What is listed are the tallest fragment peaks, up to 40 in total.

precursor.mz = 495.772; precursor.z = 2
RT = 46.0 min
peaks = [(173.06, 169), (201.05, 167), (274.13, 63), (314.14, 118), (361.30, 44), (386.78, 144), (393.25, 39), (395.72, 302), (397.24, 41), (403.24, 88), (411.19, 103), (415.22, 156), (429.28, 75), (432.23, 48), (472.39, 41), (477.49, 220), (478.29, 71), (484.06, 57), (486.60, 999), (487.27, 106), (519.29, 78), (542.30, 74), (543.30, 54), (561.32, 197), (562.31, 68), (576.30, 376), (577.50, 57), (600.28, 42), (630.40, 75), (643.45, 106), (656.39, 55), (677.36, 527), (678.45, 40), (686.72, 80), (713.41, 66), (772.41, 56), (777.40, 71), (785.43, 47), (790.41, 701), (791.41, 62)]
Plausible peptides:
* SILTGSAWR (0.99)
PTMs: none
Calculated mass: 989.5294 Da
Explained intensity: 70%
Backbone bonds with an ion: 6 of 8
Precursor neutral mass: 989.529 Da
Annotated peaks: precursor-H2O^2 at 486.60; y7 at 790.41; y6 at 677.36; y5 at 576.30; y7^2 at 395.72; a2 at 173.06; b2 at 201.05; b4 at 415.22; y7-H2O^2 at 386.78; b3 at 314.14; y4 at 519.29; b7 at 630.40; y7 isotope at 791.41; y7-H2O at 772.41; y3 at 432.23; y2 at 361.30; b4-H2O at 397.24; b5 at 472.39; y6 isotope at 678.45

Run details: For digestion, trypsin was used. The instrument was LTQ Orbitrap Velos, and the fragmentation method was CID. MS2 resolution: low (0.5 m/z tolerance).